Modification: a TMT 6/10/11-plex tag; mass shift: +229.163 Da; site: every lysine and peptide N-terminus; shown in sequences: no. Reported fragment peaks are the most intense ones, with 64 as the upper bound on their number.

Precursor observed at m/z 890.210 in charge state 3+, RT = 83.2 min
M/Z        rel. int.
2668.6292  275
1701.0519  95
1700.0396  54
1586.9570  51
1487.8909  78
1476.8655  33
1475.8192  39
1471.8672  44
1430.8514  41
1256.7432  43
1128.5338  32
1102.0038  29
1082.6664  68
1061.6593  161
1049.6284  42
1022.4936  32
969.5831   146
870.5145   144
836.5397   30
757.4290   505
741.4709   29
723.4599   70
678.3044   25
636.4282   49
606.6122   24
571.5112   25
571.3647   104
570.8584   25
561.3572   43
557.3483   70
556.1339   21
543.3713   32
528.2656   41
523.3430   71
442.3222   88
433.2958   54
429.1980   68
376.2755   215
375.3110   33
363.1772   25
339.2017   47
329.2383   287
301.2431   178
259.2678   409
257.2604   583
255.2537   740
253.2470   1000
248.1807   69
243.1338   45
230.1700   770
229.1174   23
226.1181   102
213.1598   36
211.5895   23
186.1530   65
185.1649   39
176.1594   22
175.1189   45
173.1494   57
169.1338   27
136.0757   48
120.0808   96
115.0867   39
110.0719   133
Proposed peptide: VLEADIVIVGVGGRPQISLFK
ID confidence: very high, 99%
Other candidates: none in contention
Formula: C118[13C]8H212N28[15N]2O32
Explained intensity: 47%
Cleavages seen: 14 of 20
Residues whose order the peaks leave open: A4-D5, G10-R14, P15-Q16
Peak identities: 120.08 = F immonium | 230.17 = intact tag | 301.24 = a1 | 329.24 = b1 | 339.20 = internal PQI | 376.28 = y1 | 429.20 = internal LEAD | 442.32 = b2 | 523.34 = y2 | 543.37 = a3 | 571.36 = b3 | 636.43 = y3 | 723.46 = y4 | 757.43 = b5 | 836.54 = y5 | 870.51 = b6 | 969.58 = b7 | 1049.63 = y18^2+ | 1061.66 = y7 | 1082.67 = b8 | 1487.89 = y12 | 1586.96 = y13 | 1700.04 = y14 | 1701.05 = y14 M+1 | 2668.63 = parent

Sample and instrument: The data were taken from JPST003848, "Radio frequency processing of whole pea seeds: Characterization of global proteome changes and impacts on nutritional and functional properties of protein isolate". The sample derives from Lathyrus oleraceus subsp. oleraceus. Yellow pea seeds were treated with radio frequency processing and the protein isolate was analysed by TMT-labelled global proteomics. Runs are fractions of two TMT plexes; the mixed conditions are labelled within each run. Conditions of this sample: material: seed protein isolate. The protein sample was treated with trypsin for digestion. Measurements were performed with Q Exactive as the instrument.